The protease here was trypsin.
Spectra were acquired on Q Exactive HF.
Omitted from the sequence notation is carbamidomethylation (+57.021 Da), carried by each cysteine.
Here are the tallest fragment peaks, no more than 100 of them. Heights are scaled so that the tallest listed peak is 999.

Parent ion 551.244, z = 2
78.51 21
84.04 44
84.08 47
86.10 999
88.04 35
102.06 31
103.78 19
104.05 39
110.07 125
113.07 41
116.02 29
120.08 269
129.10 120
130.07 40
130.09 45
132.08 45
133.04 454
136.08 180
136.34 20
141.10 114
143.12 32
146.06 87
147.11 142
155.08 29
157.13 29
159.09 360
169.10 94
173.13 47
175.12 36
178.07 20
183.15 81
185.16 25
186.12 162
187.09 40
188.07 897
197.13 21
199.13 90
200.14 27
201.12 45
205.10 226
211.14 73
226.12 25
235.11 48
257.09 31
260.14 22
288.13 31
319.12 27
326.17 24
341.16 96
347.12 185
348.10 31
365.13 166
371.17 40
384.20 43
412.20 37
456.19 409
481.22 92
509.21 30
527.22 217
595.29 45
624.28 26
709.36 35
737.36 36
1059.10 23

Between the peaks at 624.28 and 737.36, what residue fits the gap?
The gap equals 113.08 and corresponds to leucine or isoleucine (L/I), which has a residue mass of 113.08.

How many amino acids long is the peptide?
Length: 9 residues.

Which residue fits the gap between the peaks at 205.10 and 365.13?
The spacing comes out at 160.03. That corresponds to cysteine (C) with carbamidomethylation, residue mass 160.03.

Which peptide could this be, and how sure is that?
APGWDPLCW [0.99]

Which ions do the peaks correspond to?
86.10: Imm-L/I
88.04: Imm-D
133.04: Imm-C(cam)
141.10: a(2)
159.09: Imm-W
169.10: b(2)
187.09: y(1)-18
205.10: y(1)
226.12: b(3)
326.17: DPL internal
341.16: PGW internal
347.12: y(2)-18
365.13: y(2)
371.17: PLC internal
412.20: b(4)
456.19: PGWD internal
509.21: b(5)-18
527.22: b(5)
624.28: b(6)
709.36: a(7)
737.36: b(7)